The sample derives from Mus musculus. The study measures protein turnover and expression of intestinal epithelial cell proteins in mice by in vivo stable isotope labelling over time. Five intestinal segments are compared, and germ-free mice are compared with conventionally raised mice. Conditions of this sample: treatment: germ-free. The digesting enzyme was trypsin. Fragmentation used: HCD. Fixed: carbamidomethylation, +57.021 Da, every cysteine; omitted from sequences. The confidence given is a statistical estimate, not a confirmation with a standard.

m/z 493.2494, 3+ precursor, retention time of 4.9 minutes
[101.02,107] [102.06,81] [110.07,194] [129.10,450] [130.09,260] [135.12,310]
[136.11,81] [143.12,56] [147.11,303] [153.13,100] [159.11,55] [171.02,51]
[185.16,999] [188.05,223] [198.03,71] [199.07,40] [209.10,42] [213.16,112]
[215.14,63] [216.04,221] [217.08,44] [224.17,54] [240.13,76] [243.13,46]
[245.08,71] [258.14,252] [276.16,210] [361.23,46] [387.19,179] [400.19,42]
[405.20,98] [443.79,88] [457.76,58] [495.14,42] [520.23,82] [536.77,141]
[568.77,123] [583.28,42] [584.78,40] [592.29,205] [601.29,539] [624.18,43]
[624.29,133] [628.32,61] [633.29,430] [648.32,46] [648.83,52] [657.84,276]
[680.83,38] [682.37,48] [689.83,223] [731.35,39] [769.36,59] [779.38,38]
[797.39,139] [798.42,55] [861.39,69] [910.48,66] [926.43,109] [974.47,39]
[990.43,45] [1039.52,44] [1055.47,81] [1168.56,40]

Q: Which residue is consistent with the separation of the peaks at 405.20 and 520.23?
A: It works out to 115.03, which fits aspartate (D) (residue mass 115.03).

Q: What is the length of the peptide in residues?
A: 12 residues long.

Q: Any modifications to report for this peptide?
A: Yes, the peptide is modified: oxidation on M7.

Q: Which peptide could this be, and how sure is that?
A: VIENRAM(ox)KDEEK
Match confidence: 99%

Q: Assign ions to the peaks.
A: immonium E at 102.06, y1-18 at 129.10, y1-17 at 130.09, y1 at 147.11, a2 at 185.16, b2 at 213.16, internal IE-28 at 215.14, internal DE-28 at 217.08, internal IE at 243.13, internal DE at 245.08, y2-18 at 258.14, y2 at 276.16, y3-18 at 387.19, internal ENR at 400.19, y3 at 405.20, y4 at 520.23, y9-64^2 at 536.77, y9^2 at 568.77, y10-64^2 at 601.29, y10-18^2 at 624.29, y10^2 at 633.29, y5 at 648.32, y11-64^2 at 657.84, y11-18^2 at 680.83, y11^2 at 689.83, y6-64 at 731.35

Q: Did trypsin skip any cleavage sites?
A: The missed-cleavage count is 2, with no cut after R5 and K8.

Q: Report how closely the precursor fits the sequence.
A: m/z calculated: 493.2487. Resulting error: +1.4 ppm.

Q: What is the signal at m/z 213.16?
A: At m/z 213.16: b2, corresponding to the first 2 residues (VI), charge 1+.

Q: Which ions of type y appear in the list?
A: y1, y2, y3, y4, y5, y9, y10 and y11.